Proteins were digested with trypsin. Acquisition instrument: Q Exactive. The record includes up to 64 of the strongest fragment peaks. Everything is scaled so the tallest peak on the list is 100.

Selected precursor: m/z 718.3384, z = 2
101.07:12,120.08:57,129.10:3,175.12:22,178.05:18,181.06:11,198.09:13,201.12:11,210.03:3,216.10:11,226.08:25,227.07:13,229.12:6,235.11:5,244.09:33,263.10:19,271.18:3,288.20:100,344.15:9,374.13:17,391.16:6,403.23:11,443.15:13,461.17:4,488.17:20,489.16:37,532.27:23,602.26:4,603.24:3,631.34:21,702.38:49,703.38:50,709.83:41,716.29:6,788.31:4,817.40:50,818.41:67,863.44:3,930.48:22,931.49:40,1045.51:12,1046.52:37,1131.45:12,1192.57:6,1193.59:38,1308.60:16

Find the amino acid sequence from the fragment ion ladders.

The precursor at m/z 718.3384, charge 2+, has a neutral mass of 1434.662 Da.

y ladder from the C-terminus, baseline water + proton = 19.018:
y1 175.12: +156.10 = R
y2 288.20: +113.08 = L/I
y3 403.23: +115.03 = D
y4 532.27: +129.04 = E
y5 631.34: +99.07 = V
y6 702.38: +71.04 = A
y7 817.40: +115.02 = D
y8 930.48: +113.08 = L/I
y9 1045.51: +115.03 = D
y10 1192.57: +147.06 = F
Step from the last y ion to MH+: 243.10 = a gap that could be D + Q, or E + N, or G + W

b ions read from the N-terminal end; the starting point is a proton (1.007):
b2 244.09: +243.08 = a gap that could be D + Q, or E + N, or G + W
b3 391.16: +147.07 = F

Partial sequence: <243.08>FDLDAVEDLR. Leu and Ile weigh the same, so both are written L.

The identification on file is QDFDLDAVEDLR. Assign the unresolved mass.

QD accounts for the 243.08 gap (calc. 243.086).
Calculated mass 1434.663 Da; observed 1434.662 Da.

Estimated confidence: 99%
Fragment ions: a1 101.07, immonium F 120.08, y1 175.12, DL-CO internal 201.12, a2 216.10, b2-H2O 226.08, b2-NH3 227.07, DL internal 229.12, DF-CO internal 235.11, b2 244.09, DF internal 263.10, y2-NH3 271.18, y2 288.20, DLD internal 344.15, b3-NH3 374.13, b3 391.16, y3 403.23, b4-H2O 488.17, b4-NH3 489.16, y4 532.27, y5 631.34, y6 702.38, b6-H2O 716.29, b7-NH3 788.31, y7 817.40, y8 930.48, y9 1045.51, b10-NH3 1131.45, y10 1192.57